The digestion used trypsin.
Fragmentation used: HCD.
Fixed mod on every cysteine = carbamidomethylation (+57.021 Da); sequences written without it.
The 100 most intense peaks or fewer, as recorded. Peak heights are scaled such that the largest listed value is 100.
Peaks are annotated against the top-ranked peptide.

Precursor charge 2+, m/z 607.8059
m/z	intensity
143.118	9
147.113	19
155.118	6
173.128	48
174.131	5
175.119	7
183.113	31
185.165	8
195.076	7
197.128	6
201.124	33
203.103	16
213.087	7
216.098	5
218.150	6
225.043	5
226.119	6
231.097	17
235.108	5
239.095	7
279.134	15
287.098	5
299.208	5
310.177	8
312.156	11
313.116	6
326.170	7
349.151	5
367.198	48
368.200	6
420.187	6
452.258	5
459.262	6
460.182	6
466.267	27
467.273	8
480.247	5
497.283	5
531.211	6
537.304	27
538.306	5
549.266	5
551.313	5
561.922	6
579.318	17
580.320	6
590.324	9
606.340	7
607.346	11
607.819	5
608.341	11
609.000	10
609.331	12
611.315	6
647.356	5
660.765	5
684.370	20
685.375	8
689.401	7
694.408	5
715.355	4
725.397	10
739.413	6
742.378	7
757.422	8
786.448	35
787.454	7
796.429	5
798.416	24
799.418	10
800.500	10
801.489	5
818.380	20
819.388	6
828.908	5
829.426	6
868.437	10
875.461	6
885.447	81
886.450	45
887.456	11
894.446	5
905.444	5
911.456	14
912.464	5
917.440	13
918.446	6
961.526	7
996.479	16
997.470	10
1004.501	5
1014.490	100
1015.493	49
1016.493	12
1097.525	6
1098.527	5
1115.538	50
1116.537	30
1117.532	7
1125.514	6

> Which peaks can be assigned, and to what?
147.113 is y1 | 310.177 is y2 | 367.198 is y3 | 466.267 is y4 | 537.304 is y5 | 684.370 is y6 | 798.416 is y7 | 885.447 is y8 | 1014.490 is y9 | 1115.538 is y10 | 201.124 is b2 | 905.444 is b9 | 996.479 is y9-H2O | 997.470 is y9-NH3 | 1097.525 is y10-H2O | 549.266 is y10-H2O++ | 183.113 is b2-H2O | 312.156 is b3-H2O | 173.128 is a2 | 203.103 is internal TQ[+0.9840]-CO | 213.087 is internal TQ[+0.9840]-H2O | 231.097 is internal TQ[+0.9840] | 349.151 is internal SNF | 420.187 is internal SNFA | 174.131 is a2 isotope | 368.200 is y3 isotope | 467.273 is y4 isotope | 538.306 is y5 isotope | 685.375 is y6 isotope | 799.418 is y7 isotope | 886.450 is y8 isotope | 887.456 is y8 2nd isotope | 1015.493 is y9 isotope | 1016.493 is y9 2nd isotope | 1098.527 is y10-H2O isotope | 1116.537 is y10 isotope | 1117.532 is y10 2nd isotope

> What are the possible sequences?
{"VTQ[+0.9840]SNFAVGYK": "very high, 99%"}

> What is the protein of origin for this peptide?
Non-selective voltage-gated ion channel VDAC1 (VDAC1, P21796), residues 164 to 174.

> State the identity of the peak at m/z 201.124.
The annotation at m/z 201.124 is b2, which stands for the first 2 residues (VT), charge 1+.

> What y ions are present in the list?
y1, y2, y3, y4, y5, y6, y7, y8, y9 and y10.

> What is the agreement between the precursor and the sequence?
Against the calculated m/z of 607.8062, the error is -0.5 ppm.